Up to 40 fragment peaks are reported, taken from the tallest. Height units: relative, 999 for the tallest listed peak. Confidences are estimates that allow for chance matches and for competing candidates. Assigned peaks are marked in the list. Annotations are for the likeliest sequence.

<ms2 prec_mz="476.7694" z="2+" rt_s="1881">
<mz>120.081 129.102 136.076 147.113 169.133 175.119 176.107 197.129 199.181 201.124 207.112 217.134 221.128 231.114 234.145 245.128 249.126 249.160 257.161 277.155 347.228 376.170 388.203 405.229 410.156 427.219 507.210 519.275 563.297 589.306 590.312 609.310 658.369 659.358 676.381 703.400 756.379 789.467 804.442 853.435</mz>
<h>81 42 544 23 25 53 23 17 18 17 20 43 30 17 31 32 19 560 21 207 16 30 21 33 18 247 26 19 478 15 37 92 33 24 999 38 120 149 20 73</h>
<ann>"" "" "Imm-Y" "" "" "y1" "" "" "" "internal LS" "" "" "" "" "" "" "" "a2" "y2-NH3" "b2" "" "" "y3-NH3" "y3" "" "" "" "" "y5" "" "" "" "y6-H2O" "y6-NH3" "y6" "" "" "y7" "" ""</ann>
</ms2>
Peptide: YLLSAMVR (prob. 0.99)
Error: +3.2 ppm
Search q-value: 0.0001
Residues whose order the peaks leave open: S4-A5, M6-V7
Likely co-fragmented peptide: VPFMMISK, charge 2, m/z 476.75; its peaks: 147.11 y1 | 197.13 b2 | 234.15 y2 | 347.23 y3 | 609.31 y5 | 756.38 y6 | 853.44 y7

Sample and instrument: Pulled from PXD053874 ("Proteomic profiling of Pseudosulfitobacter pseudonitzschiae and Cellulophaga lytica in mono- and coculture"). Species in the dataset: Cellulophaga lytica and Pseudosulfitobacter pseudonitzschiae. Recorded for this sample: material: cells from agar colonies; medium: RMAR agar (1.2% agar). Cleaved with trypsin. Precursors were fragmented using HCD; instrument: Orbitrap Exploris 480.